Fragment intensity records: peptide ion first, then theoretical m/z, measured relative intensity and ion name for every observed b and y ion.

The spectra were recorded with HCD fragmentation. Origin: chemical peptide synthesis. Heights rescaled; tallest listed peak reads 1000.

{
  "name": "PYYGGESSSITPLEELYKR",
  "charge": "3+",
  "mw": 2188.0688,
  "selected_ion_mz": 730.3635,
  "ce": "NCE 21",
  "mz_values": [1148.631, 1142.500, 1047.583, 1046.515, 1041.452, 964.984, 883.452, 854.941, 841.336, 837.446, 826.430, 761.909, 754.304, 718.393, 708.404, 674.877, 667.272, 631.361, 579.361, 574.819, 538.230, 524.295, 481.208, 466.277, 424.187, 354.706, 261.123, 175.119],
  "intensity_values": [52, 56, 217, 154, 34, 1000, 427, 139, 13, 39, 39, 131, 17, 68, 31, 32, 44, 15, 14, 118, 15, 276, 49, 22, 161, 18, 470, 26],
  "ann": ["y9", "b11", "y8", "y18^2", "b10", "y17^2", "y16^2", "y15^2", "b8", "y6", "y14^2", "y13^2", "b7", "y12^2", "y5", "y11^2", "b6", "y10^2", "y4", "y9^2", "b5", "y8^2", "b4", "y3", "b3", "y5^2", "b2", "y1"]
}

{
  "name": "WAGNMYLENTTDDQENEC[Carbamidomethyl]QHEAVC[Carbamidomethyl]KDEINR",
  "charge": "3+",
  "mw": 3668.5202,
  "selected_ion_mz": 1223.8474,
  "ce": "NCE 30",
  "mz_values": [1621.177, 1555.657, 1474.125, 1417.583, 1370.648, 1353.062, 1296.040, 1245.516, 1233.589, 1194.993, 1137.479, 1104.547, 1079.966, 1033.510, 951.415, 934.441, 836.376, 829.872, 723.292, 685.828, 646.315, 560.229, 531.289, 429.188, 289.162, 258.124, 175.119],
  "intensity_values": [227, 751, 864, 889, 274, 833, 196, 521, 322, 353, 623, 542, 583, 312, 431, 672, 314, 318, 366, 179, 230, 701, 1000, 421, 247, 608, 257],
  "ann": ["y26^2", "y25^2", "y24^2", "y23^2", "y11", "y22^2", "y21^2", "y20^2", "y10", "y19^2", "y18^2", "y9", "y17^2", "y8", "y15^2", "y7", "b7", "y13^2", "b6", "y11^2", "y5", "b5", "y4", "b4", "y2", "b2", "y1"]
}

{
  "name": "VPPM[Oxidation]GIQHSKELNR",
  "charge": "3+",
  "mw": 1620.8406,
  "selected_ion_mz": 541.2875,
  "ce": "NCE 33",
  "mz_values": [1181.639, 1011.533, 883.474, 761.893, 746.416, 713.367, 664.841, 659.383, 591.323, 531.289, 442.241, 402.246, 373.711, 330.195, 197.128, 175.119],
  "intensity_values": [39, 53, 82, 113, 102, 1000, 109, 93, 128, 88, 54, 28, 58, 25, 155, 125],
  "ann": ["y10", "y8", "y7", "y13^2", "y6", "y12^2", "y11^2", "y5", "y10^2", "y4", "y7^2", "y3", "y6^2", "y5^2", "b2", "y1"]
}

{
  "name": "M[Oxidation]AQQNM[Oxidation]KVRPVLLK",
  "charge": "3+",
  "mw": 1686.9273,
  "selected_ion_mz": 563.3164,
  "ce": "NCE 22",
  "mz_values": [771.418, 770.953, 735.435, 714.876, 671.405, 658.334, 607.376, 347.138, 260.197, 219.080, 147.113],
  "intensity_values": [1000, 227, 807, 382, 289, 82, 84, 145, 79, 217, 403],
  "ann": ["b13^2", "y13^2", "y12^2", "b12^2", "y11^2", "b11^2", "y10^2", "b3", "y2", "b2", "y1"]
}